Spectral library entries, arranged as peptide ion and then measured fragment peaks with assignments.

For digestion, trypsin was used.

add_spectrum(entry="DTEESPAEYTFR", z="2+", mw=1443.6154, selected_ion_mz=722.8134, mzs=[102.057, 103.129, 110.071, 120.081, 129.101, 136.075, 144.066, 147.107, 156.136, 159.091, 169.097, 171.112, 174.159, 175.115, 183.110, 185.118, 189.085, 199.080, 200.112, 213.089, 217.082, 223.124, 231.098, 251.125, 256.166, 259.116, 274.187, 298.149, 300.133, 310.107, 322.184, 328.118, 346.124, 423.237, 453.198, 457.150, 566.298, 586.301, 620.319, 658.337, 680.326, 705.343, 715.338, 786.379, 791.384, 866.402, 883.432, 892.439, 952.453, 970.463, 1081.496, 1087.501, 1087.563, 1099.505, 1144.590, 1210.542, 1228.556, 1271.599, 1336.667, 1355.691, 1371.690, 1373.720, 1389.684, 1425.731], intensities=[15, 8, 11, 9, 98, 8, 6, 12, 13, 4, 3, 11, 41, 12, 7, 5, 15, 26, 12, 4, 12, 3, 8, 4, 5, 13, 5, 5, 4, 3, 3, 25, 10, 5, 8, 4, 5, 13, 3, 3, 4, 9, 9, 13, 3, 5, 100, 6, 4, 55, 7, 4, 12, 27, 5, 4, 14, 5, 4, 5, 5, 9, 5, 7], annotation=["", "", "", "imm F", "", "imm Y", "", "", "", "", "int PA", "", "", "", "", "", "a2", "", "", "int TE-H2O", "b2", "", "int TE", "", "", "", "", "", "", "", "y2", "b3-H2O", "b3", "y3", "", "b4-H2O", "", "y4", "", "", "", "", "y5", "y6", "", "y7-NH3", "y7", "", "y8-H2O", "y8", "y9-H2O", "", "", "y9", "", "y10-H2O", "y10", "", "", "", "", "", "", ""])
P(correct): 0.99

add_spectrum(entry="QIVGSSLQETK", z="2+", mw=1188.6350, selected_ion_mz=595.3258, mzs=[101.070, 102.053, 120.081, 127.080, 129.093, 130.071, 136.075, 147.104, 155.086, 157.097, 159.090, 169.126, 171.097, 173.115, 175.115, 183.130, 185.121, 187.135, 196.142, 197.123, 201.122, 214.152, 217.099, 219.135, 224.138, 230.109, 240.118, 242.147, 244.133, 248.161, 258.133, 285.206, 299.161, 314.171, 342.178, 377.204, 505.264, 525.278, 544.284, 546.270, 578.302, 618.351, 703.353, 705.376, 748.375, 760.340, 792.413, 802.423, 831.418, 849.431, 859.404, 924.480, 930.479, 948.501, 974.427, 978.483, 1018.492, 1075.514, 1091.534, 1153.623, 1171.639, 1342.663, 1514.715, 1629.730], intensities=[18, 13, 16, 16, 67, 16, 19, 27, 14, 10, 7, 8, 25, 9, 15, 8, 14, 33, 35, 24, 13, 60, 18, 32, 19, 9, 9, 26, 14, 14, 9, 13, 7, 11, 26, 8, 12, 8, 16, 18, 8, 7, 26, 20, 14, 12, 22, 22, 13, 100, 10, 8, 13, 86, 26, 11, 9, 32, 19, 9, 43, 10, 11, 21], annotation=["a1", "", "", "", "", "", "", "", "", "", "", "", "", "", "", "", "", "", "", "", "", "a2", "", "", "b2-H2O", "", "", "b2", "", "y2", "", "", "", "", "", "y3", "y4", "", "", "", "", "y5", "", "y6", "", "", "y7", "", "y8-H2O", "y8", "", "b9-H2O", "y9-H2O", "y9", "", "", "", "", "", "", "", "", "", ""])
P(correct): 0.99

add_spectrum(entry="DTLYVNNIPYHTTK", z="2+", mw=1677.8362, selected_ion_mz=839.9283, mzs=[103.123, 110.072, 120.081, 129.102, 136.076, 147.107, 156.137, 171.118, 174.160, 187.125, 189.089, 199.082, 217.087, 229.105, 235.142, 239.115, 242.179, 244.135, 249.155, 263.133, 277.155, 284.150, 300.159, 312.156, 330.166, 349.209, 398.180, 415.220, 465.235, 468.256, 486.268, 491.227, 493.231, 499.227, 515.298, 560.358, 585.303, 592.299, 600.276, 604.307, 631.377, 649.327, 688.439, 694.326, 728.373, 739.349, 746.383, 774.363, 810.411, 820.390, 822.390, 856.406, 859.470, 933.466, 939.475, 973.511, 1052.509, 1070.528, 1087.552, 1098.519, 1186.620, 1197.595, 1349.683, 1659.825], intensities=[11, 12, 4, 96, 19, 14, 10, 9, 62, 5, 9, 11, 20, 6, 10, 4, 9, 8, 7, 6, 5, 5, 5, 57, 28, 7, 8, 4, 4, 6, 15, 4, 15, 6, 12, 5, 18, 4, 5, 4, 7, 6, 9, 4, 14, 4, 100, 6, 4, 7, 9, 8, 14, 4, 4, 13, 4, 10, 49, 5, 35, 4, 16, 7], annotation=["", "imm H", "", "y1-H2O", "imm Y", "", "", "", "", "", "a2", "", "", "", "", "int HT", "", "", "", "", "int LY", "", "", "b3-H2O", "b3", "y3", "int PYH", "", "a4", "y4-H2O", "y4", "int YVNN", "b4", "int PYHT", "", "", "y10-NH3^2+", "b5", "int PYHTT", "", "", "y5", "", "", "y6-H2O", "", "y6", "", "", "b7", "", "", "y7", "b8", "", "y8", "", "y9-NH3", "y9", "", "y10", "", "y11", ""])
P(correct): 0.99

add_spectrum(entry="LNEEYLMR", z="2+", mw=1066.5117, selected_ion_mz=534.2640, mzs=[102.056, 110.071, 120.081, 127.081, 129.100, 133.061, 136.075, 147.108, 157.113, 159.090, 169.117, 171.105, 175.119, 183.117, 185.151, 187.112, 195.089, 201.123, 201.143, 211.111, 213.144, 217.109, 226.118, 228.132, 231.134, 242.155, 244.124, 249.135, 275.129, 281.182, 284.140, 285.202, 289.133, 306.150, 324.130, 340.150, 357.175, 373.132, 402.214, 407.169, 419.245, 423.187, 441.198, 469.241, 489.284, 506.275, 565.281, 582.308, 693.341, 711.349, 725.456, 804.372, 822.391, 840.391, 850.371, 857.477, 919.409, 937.407, 941.542, 951.508, 954.434, 970.541, 1033.487, 1374.717], intensities=[15, 41, 28, 6, 100, 8, 37, 20, 11, 8, 9, 10, 37, 29, 29, 17, 6, 6, 8, 21, 9, 5, 13, 25, 7, 7, 22, 6, 4, 9, 5, 8, 9, 23, 12, 8, 4, 5, 5, 4, 26, 5, 8, 6, 6, 8, 6, 68, 10, 55, 7, 4, 15, 94, 7, 16, 7, 25, 30, 4, 70, 6, 6, 10], annotation=["imm E", "", "", "", "", "", "imm Y", "", "", "", "", "", "y1", "", "", "", "", "", "", "b2-NH3", "", "", "", "b2", "", "", "", "", "", "", "", "", "y2-NH3", "", "", "b3-NH3", "b3", "int NEE", "y3-NH3", "", "y3", "", "", "", "", "", "y4-NH3", "y4", "y5-H2O", "y5", "", "", "", "y6", "", "", "", "y7-NH3", "", "", "y7", "", "", ""])
P(correct): 0.99